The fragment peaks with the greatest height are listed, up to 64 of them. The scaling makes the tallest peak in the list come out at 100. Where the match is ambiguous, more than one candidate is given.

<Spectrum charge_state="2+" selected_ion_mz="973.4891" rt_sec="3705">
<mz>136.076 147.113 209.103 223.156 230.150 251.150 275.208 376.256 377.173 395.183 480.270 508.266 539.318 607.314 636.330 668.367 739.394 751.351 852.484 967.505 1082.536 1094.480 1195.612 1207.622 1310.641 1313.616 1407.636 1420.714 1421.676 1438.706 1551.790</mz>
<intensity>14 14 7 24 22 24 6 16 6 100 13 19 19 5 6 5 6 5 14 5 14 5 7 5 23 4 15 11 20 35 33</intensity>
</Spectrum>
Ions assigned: y1 +K (147.11) | y2 +K (275.21) | y3 +T (376.26) | y4 +Y (539.32) | y5 +E (668.37) | y6 +A (739.39) | y7 +I (852.48) | y8 +D (967.51) | y9 +D (1082.54) | y10 +I (1195.61) | y11 +D (1310.64) | y12 +Q (1438.71) | y13 +I (1551.79) | b3 +WAH (395.18) | b4 +I (508.27) | b5 +Q (636.33) | b6 +D (751.35) | b9 +IDD (1094.48) | b12 +IAE (1407.64) | y12-H2O (1420.71) | y12-NH3 (1421.68) | b3-H2O (377.17) | a4 (480.27) | internal-AH (209.10) | internal-HI-CO (223.16) | internal-TK (230.15) | internal-HI (251.15) | immonium Y (136.08)
Plausible peptides: {"WAHIQDIDDIAEYTKK": "99%"}
Calculated monoisotopic mass: 1944.9581 Da; Bonds covered: 13 of 15; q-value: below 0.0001; Source protein: Inorganic diphosphatase (NMQ05_02830, A0ACD4B822); Position in protein: 103-118; Observed mass: 1944.964 Da; Residues whose order the peaks leave open: W1-H3

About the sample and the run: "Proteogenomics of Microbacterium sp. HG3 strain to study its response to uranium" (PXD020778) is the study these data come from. Species: Microbacterium sp. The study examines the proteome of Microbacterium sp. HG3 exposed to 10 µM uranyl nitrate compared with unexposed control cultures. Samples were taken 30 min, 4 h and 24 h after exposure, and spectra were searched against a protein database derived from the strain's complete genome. Recorded for this sample: strain: HG3. The protease used was trypsin. Instrument of acquisition: Q Exactive HF.